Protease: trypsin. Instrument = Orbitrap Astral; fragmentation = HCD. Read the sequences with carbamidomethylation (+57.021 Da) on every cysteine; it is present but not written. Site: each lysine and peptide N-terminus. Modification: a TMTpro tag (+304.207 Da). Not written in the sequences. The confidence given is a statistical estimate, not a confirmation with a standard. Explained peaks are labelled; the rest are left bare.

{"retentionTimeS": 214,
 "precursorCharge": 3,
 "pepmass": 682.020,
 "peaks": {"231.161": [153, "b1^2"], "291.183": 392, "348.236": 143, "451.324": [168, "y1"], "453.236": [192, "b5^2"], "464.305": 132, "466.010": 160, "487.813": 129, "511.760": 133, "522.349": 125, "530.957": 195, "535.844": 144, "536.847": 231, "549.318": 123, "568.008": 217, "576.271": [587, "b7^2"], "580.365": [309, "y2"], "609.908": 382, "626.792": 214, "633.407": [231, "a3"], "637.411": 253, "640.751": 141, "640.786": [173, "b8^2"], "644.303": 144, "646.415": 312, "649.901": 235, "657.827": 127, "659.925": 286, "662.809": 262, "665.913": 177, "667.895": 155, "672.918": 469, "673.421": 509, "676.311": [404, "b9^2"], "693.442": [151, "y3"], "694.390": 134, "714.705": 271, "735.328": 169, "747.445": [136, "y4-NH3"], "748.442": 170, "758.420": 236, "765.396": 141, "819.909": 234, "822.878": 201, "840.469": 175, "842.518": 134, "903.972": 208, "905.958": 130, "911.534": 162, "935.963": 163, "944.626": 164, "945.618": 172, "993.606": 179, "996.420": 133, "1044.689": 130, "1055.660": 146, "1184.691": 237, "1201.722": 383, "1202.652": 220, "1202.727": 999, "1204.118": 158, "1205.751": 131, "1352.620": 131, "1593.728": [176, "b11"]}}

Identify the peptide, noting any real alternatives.
- RAEEDMDEAIEK (confident)